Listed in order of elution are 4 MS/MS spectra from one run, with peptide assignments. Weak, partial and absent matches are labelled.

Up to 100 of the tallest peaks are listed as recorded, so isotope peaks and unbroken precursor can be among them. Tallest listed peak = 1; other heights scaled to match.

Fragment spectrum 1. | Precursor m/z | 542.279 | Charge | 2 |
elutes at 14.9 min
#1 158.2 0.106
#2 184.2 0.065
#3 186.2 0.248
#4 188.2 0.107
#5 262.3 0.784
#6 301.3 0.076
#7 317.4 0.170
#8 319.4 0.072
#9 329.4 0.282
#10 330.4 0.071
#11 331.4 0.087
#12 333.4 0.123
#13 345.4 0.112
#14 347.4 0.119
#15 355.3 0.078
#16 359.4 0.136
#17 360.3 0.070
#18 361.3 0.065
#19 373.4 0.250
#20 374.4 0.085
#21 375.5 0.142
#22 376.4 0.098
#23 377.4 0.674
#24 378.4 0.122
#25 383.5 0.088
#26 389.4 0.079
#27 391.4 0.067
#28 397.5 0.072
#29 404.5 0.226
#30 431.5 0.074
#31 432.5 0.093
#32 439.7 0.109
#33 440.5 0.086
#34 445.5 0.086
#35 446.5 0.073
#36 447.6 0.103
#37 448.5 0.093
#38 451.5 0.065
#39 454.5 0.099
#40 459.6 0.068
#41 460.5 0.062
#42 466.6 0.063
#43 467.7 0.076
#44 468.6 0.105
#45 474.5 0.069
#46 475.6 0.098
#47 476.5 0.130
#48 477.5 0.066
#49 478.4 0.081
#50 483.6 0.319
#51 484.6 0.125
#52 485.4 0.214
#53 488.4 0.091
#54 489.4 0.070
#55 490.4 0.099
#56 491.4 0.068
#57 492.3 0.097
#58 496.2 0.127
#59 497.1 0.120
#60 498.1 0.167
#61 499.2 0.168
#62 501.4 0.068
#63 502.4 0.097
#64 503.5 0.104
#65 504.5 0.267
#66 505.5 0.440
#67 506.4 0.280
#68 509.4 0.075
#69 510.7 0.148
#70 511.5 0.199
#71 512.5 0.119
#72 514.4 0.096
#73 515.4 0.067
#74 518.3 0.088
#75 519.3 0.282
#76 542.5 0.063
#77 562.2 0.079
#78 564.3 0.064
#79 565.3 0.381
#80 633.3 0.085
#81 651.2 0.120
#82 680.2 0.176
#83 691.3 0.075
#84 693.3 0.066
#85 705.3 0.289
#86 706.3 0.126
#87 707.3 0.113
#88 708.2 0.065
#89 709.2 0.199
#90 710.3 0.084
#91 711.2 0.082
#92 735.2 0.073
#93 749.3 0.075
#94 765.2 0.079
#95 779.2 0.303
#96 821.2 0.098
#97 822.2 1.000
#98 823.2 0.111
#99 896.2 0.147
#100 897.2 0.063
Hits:
1. [+304.2054]-VDSTDSR, probability 45%
Measured neutral mass: 1082.543 Da
Fragment matches: 262.3: y2, 377.4: y3, 378.4: y3 isotope, 404.5: b1, 478.4: y4, 501.4: b2-H2O, 519.3: b2, 565.3: y5, 680.2: y6, 822.2: b5, 823.2: b5 isotope

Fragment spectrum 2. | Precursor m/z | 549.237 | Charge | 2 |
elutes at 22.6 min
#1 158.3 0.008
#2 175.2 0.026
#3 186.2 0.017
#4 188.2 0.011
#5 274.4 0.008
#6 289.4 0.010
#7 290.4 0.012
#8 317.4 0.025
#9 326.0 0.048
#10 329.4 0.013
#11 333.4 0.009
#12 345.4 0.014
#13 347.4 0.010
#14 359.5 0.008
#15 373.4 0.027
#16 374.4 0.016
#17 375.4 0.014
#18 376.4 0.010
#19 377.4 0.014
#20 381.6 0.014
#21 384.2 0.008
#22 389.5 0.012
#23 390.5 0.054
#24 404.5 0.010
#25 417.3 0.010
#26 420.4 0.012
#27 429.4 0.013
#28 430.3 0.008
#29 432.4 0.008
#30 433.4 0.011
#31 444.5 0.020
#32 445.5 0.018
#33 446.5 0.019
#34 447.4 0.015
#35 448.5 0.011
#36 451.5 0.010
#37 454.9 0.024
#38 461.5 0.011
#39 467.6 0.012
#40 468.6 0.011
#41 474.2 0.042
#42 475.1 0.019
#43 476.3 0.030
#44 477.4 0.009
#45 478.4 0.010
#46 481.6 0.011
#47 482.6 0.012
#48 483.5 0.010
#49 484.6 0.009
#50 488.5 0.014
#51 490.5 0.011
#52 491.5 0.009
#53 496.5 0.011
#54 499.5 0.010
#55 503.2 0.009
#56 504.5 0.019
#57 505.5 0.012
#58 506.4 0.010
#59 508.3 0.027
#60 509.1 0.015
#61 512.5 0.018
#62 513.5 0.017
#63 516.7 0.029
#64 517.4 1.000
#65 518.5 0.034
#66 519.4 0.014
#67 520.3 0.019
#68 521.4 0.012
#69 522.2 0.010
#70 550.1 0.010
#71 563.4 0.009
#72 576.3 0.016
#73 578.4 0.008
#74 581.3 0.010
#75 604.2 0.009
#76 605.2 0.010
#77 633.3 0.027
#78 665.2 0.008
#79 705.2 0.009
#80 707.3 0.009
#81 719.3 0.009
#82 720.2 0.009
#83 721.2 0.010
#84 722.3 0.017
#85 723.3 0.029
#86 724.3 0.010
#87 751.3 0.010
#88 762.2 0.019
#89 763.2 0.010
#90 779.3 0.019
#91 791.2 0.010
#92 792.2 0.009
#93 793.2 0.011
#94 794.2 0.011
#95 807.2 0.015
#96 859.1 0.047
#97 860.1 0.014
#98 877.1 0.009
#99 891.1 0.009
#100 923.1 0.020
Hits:
1. [+42.0106]-M[+15.9949]EEGFRDR, probability 80%
Measured neutral mass: 1096.459 Da
Fragment matches: 175.2: y1, 326.0: y5++, 390.5: y6++, 454.9: y7++, 633.3: y5-NH3

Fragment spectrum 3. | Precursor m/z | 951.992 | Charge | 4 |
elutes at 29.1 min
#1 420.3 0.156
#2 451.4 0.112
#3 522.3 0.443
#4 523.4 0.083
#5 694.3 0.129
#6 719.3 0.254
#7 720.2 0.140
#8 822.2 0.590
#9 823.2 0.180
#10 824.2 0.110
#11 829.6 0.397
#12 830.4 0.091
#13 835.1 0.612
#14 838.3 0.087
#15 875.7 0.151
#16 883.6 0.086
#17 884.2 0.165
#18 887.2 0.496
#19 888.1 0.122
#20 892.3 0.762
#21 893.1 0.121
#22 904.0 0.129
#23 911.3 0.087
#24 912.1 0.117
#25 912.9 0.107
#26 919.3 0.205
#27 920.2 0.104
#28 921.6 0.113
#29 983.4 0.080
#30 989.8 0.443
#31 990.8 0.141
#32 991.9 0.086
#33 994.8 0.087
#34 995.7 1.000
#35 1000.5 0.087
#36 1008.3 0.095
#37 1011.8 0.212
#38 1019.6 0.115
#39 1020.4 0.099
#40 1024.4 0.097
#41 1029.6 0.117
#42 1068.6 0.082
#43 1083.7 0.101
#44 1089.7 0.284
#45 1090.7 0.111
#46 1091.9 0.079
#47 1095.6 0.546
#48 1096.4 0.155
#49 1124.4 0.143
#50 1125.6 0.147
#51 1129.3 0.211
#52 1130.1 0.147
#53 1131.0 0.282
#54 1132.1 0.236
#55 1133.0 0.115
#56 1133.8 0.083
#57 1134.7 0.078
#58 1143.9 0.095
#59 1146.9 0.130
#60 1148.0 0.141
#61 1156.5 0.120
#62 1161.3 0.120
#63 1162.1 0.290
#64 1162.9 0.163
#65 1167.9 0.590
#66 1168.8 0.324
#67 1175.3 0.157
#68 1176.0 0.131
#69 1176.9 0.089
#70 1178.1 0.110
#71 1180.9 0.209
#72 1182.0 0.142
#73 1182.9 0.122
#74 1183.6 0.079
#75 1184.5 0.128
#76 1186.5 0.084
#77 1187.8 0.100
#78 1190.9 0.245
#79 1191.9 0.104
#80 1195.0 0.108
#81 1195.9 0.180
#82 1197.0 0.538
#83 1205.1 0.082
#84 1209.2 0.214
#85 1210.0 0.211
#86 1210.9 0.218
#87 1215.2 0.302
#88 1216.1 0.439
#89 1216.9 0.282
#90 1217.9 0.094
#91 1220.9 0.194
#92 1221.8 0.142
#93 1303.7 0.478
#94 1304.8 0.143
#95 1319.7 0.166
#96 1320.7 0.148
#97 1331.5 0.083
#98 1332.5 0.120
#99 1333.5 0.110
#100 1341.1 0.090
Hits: not identified
Measured neutral mass: 3803.939 Da

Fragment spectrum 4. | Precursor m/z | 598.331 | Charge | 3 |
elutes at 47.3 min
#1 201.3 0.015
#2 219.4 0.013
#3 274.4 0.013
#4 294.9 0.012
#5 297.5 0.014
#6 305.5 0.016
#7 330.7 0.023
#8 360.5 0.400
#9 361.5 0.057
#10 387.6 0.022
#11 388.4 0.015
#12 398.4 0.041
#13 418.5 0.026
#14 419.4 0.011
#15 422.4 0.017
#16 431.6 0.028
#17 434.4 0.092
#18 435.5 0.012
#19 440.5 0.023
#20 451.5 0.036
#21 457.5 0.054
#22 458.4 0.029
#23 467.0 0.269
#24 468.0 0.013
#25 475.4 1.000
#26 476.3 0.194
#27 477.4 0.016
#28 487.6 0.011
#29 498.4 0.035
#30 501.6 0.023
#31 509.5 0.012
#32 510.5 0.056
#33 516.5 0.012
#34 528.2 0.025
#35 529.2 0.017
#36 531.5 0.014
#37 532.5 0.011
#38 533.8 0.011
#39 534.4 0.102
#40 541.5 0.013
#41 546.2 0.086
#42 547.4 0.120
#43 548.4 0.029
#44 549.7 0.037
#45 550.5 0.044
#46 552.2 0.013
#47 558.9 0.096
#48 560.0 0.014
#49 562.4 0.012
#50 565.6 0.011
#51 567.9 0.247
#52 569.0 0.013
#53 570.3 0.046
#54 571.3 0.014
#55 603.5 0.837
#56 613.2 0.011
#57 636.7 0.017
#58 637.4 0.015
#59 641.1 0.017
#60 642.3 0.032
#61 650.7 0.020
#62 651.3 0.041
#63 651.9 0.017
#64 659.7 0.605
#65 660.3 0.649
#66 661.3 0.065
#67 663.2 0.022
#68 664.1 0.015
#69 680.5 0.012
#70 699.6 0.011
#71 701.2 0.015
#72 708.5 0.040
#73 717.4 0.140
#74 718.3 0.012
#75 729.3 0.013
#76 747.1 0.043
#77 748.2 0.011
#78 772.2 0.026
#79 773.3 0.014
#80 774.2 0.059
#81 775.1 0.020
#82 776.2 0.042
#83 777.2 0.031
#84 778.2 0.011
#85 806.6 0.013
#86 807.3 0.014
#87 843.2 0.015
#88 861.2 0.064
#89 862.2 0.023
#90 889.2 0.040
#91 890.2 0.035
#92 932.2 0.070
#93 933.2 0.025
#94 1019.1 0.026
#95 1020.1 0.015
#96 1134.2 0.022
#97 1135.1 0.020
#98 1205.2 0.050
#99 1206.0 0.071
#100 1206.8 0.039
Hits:
1. [+304.2054]-GNLALC[+57.0215]LQGSGSRR, probability 25%
Measured neutral mass: 1791.971 Da
Fragment matches: 418.5: y3, 475.4: y4, 659.7: y12++, 660.3: b4 or b10++

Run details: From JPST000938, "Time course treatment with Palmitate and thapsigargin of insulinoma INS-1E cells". The analysed material came from Rattus rattus. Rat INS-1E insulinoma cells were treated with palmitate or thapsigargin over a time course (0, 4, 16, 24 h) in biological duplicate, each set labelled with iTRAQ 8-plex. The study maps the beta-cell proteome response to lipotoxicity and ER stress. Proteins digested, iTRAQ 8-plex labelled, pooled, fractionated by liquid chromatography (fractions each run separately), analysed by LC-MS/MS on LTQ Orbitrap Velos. Experimental condition: material: INS-1E insulinoma cells; strain: INS-1E. Digestion of the proteins employed trypsin. The peptide ions were fragmented by CID; the mass spectrometer was LTQ Orbitrap Velos. The fragment scans are low resolution (about ±0.5 m/z).